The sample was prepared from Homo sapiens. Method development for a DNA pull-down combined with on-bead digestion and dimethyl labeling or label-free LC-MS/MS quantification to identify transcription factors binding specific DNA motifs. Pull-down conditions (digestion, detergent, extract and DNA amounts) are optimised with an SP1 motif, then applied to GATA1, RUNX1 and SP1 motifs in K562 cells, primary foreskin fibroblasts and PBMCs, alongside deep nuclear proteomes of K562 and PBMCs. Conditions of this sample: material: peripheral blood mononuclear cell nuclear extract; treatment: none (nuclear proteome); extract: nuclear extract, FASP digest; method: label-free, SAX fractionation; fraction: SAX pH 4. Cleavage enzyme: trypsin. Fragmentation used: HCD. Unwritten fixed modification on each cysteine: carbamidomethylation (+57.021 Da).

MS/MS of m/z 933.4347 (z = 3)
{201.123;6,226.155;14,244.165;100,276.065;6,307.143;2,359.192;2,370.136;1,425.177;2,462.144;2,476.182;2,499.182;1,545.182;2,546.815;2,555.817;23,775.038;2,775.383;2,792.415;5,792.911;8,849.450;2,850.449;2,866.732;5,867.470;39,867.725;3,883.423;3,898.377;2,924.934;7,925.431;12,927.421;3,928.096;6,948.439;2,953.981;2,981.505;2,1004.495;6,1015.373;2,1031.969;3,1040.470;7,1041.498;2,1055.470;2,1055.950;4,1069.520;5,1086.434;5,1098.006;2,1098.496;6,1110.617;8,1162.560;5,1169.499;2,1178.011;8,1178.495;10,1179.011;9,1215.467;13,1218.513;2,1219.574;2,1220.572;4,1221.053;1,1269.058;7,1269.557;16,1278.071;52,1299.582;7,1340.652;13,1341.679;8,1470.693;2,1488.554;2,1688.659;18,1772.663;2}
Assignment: TVCDWETGHEPFNDPALRGEKDPK [0.90]
Modified residues: only the fixed ones
Precursor mass error: +2.0 ppm
Source protein: Cytoplasmic FMR1-interacting protein 1 (CYFIP1, Q7L576)
Measured neutral mass: 2797.282 Da
Stretches of unproven order: T1-V2, W5-E6, G8-H9, P11-D14, P15-K21, P23-K24
Fragment matches:
{201.123;6 [b2],226.155;14 [y2-H2O],244.165;100 [y2],276.065;6 [int CD],307.143;2 [unassigned],359.192;2 [y3],370.136;1 [unassigned],425.177;2 [int ETGH],462.144;2 [int CDW],476.182;2 [b4],499.182;1 [unassigned],545.182;2 [unassigned],546.815;2 [y10-H2O²⁺],555.817;23 [y10²⁺],775.038;2 [unassigned],775.383;2 [unassigned],792.415;5 [y14²⁺],792.911;8 [y14²⁺ 13C],849.450;2 [unassigned],850.449;2 [unassigned],866.732;5 [y22³⁺],867.470;39 [unassigned],867.725;3 [unassigned],883.423;3 [unassigned],898.377;2 [unassigned],924.934;7 [unassigned],925.431;12 [unassigned],927.421;3 [p-H2O³⁺],928.096;6 [unassigned],948.439;2 [unassigned],953.981;2 [y17²⁺],981.505;2 [unassigned],1004.495;6 [y18²⁺],1015.373;2 [unassigned],1031.969;3 [unassigned],1040.470;7 [unassigned],1041.498;2 [unassigned],1055.470;2 [unassigned],1055.950;4 [unassigned],1069.520;5 [unassigned],1086.434;5 [b9],1098.006;2 [unassigned],1098.496;6 [unassigned],1110.617;8 [y10],1162.560;5 [unassigned],1169.499;2 [unassigned],1178.011;8 [unassigned],1178.495;10 [unassigned],1179.011;9 [unassigned],1215.467;13 [b10],1218.513;2 [unassigned],1219.574;2 [y21²⁺],1220.572;4 [b21²⁺],1221.053;1 [unassigned],1269.058;7 [b22-H2O²⁺],1269.557;16 [b22-NH3²⁺],1278.071;52 [b22²⁺],1299.582;7 [y22²⁺],1340.652;13 [unassigned],1341.679;8 [unassigned],1470.693;2 [unassigned],1488.554;2 [unassigned],1688.659;18 [b14],1772.663;2 [unassigned]}